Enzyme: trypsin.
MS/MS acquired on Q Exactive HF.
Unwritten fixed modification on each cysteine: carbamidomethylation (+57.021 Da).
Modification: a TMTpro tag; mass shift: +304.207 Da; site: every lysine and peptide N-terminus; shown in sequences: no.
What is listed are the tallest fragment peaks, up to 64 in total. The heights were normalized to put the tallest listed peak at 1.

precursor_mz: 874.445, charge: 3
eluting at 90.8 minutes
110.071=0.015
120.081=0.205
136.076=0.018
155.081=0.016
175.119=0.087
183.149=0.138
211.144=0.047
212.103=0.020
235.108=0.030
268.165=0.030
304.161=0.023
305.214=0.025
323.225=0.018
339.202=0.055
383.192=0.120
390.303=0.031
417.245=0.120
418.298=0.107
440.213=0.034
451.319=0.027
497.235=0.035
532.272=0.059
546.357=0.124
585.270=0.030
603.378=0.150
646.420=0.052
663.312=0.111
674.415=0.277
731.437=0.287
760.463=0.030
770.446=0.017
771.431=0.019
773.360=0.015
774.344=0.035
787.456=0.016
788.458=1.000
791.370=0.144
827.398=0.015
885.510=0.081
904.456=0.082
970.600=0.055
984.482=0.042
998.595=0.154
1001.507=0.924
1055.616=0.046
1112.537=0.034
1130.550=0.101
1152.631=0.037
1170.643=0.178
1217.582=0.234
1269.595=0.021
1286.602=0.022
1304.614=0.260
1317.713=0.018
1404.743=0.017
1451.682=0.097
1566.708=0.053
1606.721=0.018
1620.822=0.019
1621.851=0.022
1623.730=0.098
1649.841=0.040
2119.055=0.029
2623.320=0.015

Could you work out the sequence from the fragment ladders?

The precursor sits at m/z 874.445 with charge 3+, so the neutral mass is 2620.313 Da.

y fragments, read from the C-terminus, starting with one water and one proton (19.018):
y1 175.119: +156.101 = R
y2 304.161: +129.042 = E
y3 417.245: +113.084 = L/I
y4 532.272: +115.027 = D
y5 663.312: +131.040 = M
y6 791.370: +128.058 = Q
y7 904.456: +113.086 = L/I
y8 1001.507: +97.051 = P
y9 1130.550: +129.043 = E
y10 1217.582: +87.032 = S
y11 1304.614: +87.032 = S
y12 1451.682: +147.068 = F
y13 1566.708: +115.026 = D
y14 1623.730: +57.022 = G
Interval from the last y ion to the full peptide (MH+): 997.59 = residues left unassigned

b series, reading in from the N-terminus, initial value a proton (1.007):
b1 418.298: +417.291 = L/I with the terminal +304.21
b2 546.357: +128.059 = Q
b3 603.378: +57.021 = G
b4 674.415: +71.037 = A
b5 731.437: +57.022 = G
b6 788.458: +57.021 = G
b7 885.510: +97.052 = P
b8 998.595: +113.085 = L/I
b9 1055.616: +57.021 = G
b10 1170.643: +115.027 = D
b11 1317.713: +147.070 = F
b12 1404.743: +87.030 = S
b14 1620.822: +216.079 = a gap (could be D + T, or E + S, in either order)

The spectrum matches LQGAGGPLGDFSSEPLQMDLER, whose calculated mass is 2620.313 Da. Caveat: nothing in these steps tells L from I.

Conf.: confident, 99%
Assigned peaks: imm F 120.081 | int. GP 155.081 | y1 175.119 | int. PL-CO 183.149 | int. PL 211.144 | int. GGP 212.103 | int. FS 235.108 | int. GPL 268.165 | y2 304.161 | whole tag 305.214 | int. PLQ 339.202 | int. PLGD 383.192 | a1 390.303 | y3 417.245 | b1 418.298 | y4 532.272 | b2 546.357 | int. PLQMD 585.270 | b3 603.378 | a4 646.420 | y5 663.312 | b4 674.415 | b5 731.437 | a6 760.463 | b6-H2O 770.446 | b6-NH3 771.431 | y6-H2O 773.360 | y6-NH3 774.344 | b6 788.458 | y6 791.370 | b7 885.510 | y7 904.456 | a8 970.600 | y8-NH3 984.482 | b8 998.595 | y8 1001.507 | b9 1055.616 | y9-H2O 1112.537 | y9 1130.550 | b10-H2O 1152.631 | b10 1170.643 | y10 1217.582 | y11-H2O 1286.602 | y11 1304.614 | b11 1317.713 | b12 1404.743 | y12 1451.682 | y13 1566.708 | b14 1620.822 | y14 1623.730